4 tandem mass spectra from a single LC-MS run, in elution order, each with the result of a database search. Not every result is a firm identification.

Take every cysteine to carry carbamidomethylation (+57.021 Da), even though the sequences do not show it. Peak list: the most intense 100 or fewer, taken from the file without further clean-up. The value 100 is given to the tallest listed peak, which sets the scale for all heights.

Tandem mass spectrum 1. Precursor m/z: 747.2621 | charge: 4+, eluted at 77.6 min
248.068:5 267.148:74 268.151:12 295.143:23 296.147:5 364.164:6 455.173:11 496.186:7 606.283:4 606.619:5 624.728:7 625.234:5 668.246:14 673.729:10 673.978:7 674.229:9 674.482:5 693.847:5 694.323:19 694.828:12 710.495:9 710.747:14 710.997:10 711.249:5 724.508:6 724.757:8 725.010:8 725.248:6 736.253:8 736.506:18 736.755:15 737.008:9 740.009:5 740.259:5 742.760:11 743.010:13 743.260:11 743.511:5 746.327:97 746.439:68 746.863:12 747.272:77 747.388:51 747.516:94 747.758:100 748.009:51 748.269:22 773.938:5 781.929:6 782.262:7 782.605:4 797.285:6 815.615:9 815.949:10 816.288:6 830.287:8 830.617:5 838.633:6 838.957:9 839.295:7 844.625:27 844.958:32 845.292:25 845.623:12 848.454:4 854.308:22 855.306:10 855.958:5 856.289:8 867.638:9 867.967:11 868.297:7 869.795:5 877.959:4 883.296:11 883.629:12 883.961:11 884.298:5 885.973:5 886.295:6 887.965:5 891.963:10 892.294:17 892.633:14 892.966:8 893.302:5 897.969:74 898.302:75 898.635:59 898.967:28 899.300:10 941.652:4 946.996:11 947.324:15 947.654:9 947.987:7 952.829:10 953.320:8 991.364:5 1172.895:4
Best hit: FFCSTSCSTGHANNEPCHGEGSCGCK and a calcium ion in place of two protons (+37.947 Da), position not fixed by the fragments (90%)
Assigned peaks: 248.068 (int(CS)), 267.148 (a2), 268.151 (a2 iso1), 295.143 (b2), 296.147 (b2 iso1), 364.164 (y3), 455.173 (b3), 496.186 (y9^2), 624.728 (y11^2), 625.234 (y11^2 iso1), 668.246 (y6), 673.729 (y24^4), 673.978 (y24^4 iso1), 674.229 (y24^4 iso2), 674.482 (y24^4 iso3), 710.495 (y25^4), 710.747 (y25^4 iso1), 710.997 (y25^4 iso2), 711.249 (y25^4 iso3), 742.760 (prec-18^4), 743.010 (prec-17^4), 743.260 (prec-17^4 iso1), 743.511 (prec-17^4 iso2), 781.929 (y21^3), 782.262 (y21^3 iso1), 797.285 (y7), 815.615 (y22^3), 815.949 (y22^3 iso1), 816.288 (y22^3 iso2), 844.625 (y23^3), 844.958 (y23^3 iso1), 845.292 (y23^3 iso2), 845.623 (y23^3 iso3), 854.308 (y8), 855.306 (y8 iso1), 869.795 (b15^2), 897.969 (y24^3), 898.302 (y24^3 iso1), 898.635 (y24^3 iso2), 898.967 (y24^3 iso3), 946.996 (y25^3), 947.324 (y25^3 iso1), 947.654 (y25^3 iso2), 947.987 (y25^3 iso3), 991.364 (y9)

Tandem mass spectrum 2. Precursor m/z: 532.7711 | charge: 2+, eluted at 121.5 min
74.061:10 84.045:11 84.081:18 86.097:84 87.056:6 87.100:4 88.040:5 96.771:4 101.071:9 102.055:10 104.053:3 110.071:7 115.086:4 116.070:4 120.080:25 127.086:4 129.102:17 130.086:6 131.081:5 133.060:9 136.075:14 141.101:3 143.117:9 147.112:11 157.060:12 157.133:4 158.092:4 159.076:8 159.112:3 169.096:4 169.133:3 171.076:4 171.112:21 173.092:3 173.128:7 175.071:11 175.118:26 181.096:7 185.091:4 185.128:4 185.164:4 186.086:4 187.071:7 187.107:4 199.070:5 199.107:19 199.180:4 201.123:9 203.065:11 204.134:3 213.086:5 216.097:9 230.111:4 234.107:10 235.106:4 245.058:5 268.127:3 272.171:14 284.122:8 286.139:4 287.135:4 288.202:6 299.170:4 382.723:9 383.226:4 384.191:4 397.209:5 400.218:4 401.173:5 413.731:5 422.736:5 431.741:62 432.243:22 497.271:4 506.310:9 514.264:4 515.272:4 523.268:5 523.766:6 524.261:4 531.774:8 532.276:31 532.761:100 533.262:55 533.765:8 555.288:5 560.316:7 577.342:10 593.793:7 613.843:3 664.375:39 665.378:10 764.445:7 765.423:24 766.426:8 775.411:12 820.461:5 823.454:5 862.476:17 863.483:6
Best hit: SDPTSAAFLR (99%)
Cleavage: one end was not made by the enzyme; Residues the ladder does not order: S1-D2, A7-F8
Assigned peaks: 74.061 (immonium T), 86.097 (immonium L/I), 87.100 (immonium L/I iso1), 88.040 (immonium D), 120.080 (immonium F), 131.081 (int(SA-28)), 158.092 (y1-17), 159.076 (int(SA)), 171.112 (int(PT-28)), 175.071 (a2), 175.118 (y1), 181.096 (int(PT-18)), 185.091 (int(DP-28)), 199.107 (int(PT)), 203.065 (b2), 213.086 (int(DP)), 230.111 (int(SAA)), 268.127 (int(PTS-18)), 286.139 (int(PTS)), 288.202 (y2), 422.736 (y8-18^2), 431.741 (y8^2), 432.243 (y8^2 iso1), 506.310 (y4), 523.766 (prec-18^2), 560.316 (y5-17), 577.342 (y5), 664.375 (y6), 665.378 (y6 iso1), 765.423 (y7), 766.426 (y7 iso1), 862.476 (y8), 863.483 (y8 iso1)

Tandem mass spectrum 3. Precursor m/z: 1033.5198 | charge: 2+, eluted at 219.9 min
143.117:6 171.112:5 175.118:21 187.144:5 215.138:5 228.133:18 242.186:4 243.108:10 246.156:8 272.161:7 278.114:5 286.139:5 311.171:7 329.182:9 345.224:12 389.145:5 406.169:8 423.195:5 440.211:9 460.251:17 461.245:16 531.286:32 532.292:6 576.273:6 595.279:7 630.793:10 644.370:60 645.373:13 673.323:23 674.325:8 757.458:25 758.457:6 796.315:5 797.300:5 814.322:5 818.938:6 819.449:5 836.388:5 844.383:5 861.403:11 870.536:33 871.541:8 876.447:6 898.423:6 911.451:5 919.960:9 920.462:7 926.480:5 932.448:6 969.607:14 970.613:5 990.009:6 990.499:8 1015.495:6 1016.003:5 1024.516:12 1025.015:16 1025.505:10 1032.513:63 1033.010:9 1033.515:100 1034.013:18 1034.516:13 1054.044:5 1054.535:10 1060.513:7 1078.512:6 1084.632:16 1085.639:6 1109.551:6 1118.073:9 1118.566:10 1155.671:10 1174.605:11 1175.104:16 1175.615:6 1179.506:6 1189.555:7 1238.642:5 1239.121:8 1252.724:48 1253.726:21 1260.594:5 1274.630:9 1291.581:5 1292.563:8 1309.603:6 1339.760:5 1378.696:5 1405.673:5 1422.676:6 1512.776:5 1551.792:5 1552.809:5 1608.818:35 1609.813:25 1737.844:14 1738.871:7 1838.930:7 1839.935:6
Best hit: LNTEGD[-18.0106]DSPADVLILADVAR (45%); alternatively LNTEGDD[-18.0106]SPADVLILADVAR (45%); alternatively something else (10%)
The peaks do not settle the modification site.
Assigned peaks (best match): 143.117 (int(VA-28)), 171.112 (int(VA)), 175.118 (y1), 228.133 (b2), 246.156 (y2), 286.139 (int(ADV)), 311.171 (b3-18), 329.182 (b3), 345.224 (y3), 440.211 (b4-18), 460.251 (y4), 531.286 (y5), 532.292 (y5 iso1), 644.370 (y6), 645.373 (y6 iso1), 757.458 (y7), 758.457 (y7 iso1), 796.315 (b8-18), 797.300 (b8-17), 814.322 (b8), 870.536 (y8), 871.541 (y8 iso1), 911.451 (y18-17^2), 919.960 (y18^2), 920.462 (y18^2 iso1), 969.607 (y9), 970.613 (y9 iso1), 1024.516 (prec-18^2), 1025.015 (prec-18^2 iso1), 1084.632 (y10), 1085.639 (y10 iso1), 1155.671 (y11), 1252.724 (y12), 1253.726 (y12 iso1), 1291.581 (b13-18), 1292.563 (b13-17), 1309.603 (b13), 1339.760 (y13), 1422.676 (b14), 1551.792 (y15), 1608.818 (y16), 1609.813 (y16 iso1), 1737.844 (y17), 1838.930 (y18), 1839.935 (y18 iso1)

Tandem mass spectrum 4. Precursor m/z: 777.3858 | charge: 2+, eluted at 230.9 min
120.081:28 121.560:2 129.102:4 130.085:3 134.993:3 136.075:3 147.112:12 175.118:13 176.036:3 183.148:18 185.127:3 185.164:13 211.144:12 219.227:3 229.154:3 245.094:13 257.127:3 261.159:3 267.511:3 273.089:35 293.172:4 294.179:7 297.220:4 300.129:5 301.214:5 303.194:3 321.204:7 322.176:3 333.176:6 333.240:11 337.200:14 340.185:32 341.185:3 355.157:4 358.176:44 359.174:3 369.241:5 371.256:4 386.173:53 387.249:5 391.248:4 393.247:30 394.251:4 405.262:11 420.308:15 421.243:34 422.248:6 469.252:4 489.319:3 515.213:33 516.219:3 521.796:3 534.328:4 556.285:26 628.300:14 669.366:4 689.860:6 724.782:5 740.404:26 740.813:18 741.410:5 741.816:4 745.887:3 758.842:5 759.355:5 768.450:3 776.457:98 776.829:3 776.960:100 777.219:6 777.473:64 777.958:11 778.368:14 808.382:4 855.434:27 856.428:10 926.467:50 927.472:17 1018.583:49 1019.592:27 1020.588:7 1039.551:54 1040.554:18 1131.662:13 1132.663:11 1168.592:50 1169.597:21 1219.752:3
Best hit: [+27.9949]-M[+15.9949]PLEIADALSFFR (85%); alternatively something else (15%)
Residues the ladder does not order: none
Assigned peaks: 120.081 (immonium F), 175.118 (y1), 176.036 (b1), 183.148 (int(PL-28)), 185.127 (int(IA)), 211.144 (int(PL)), 245.094 (a2), 273.089 (b2), 322.176 (b3-64), 340.185 (int(PLE)), 341.185 (int(PLE) iso1), 358.176 (a3), 386.173 (b3), 469.252 (y3), 515.213 (b4), 516.219 (b4 iso1), 556.285 (y4), 628.300 (b5), 669.366 (y5), 689.860 (y12^2), 740.404 (y6), 741.410 (y6 iso1), 855.434 (y7), 926.467 (y8), 927.472 (y8 iso1), 1039.551 (y9), 1040.554 (y9 iso1), 1168.592 (y10), 1169.597 (y10 iso1)

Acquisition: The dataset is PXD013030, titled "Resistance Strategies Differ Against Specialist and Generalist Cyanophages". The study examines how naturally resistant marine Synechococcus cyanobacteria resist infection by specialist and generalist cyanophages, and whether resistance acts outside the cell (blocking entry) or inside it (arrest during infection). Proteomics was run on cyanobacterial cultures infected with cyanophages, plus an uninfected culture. Experimental condition: organism: Synechococcus; treatment: cyanophage infection. The proteins were cleaved with trypsin. Measured on Q Exactive (HCD).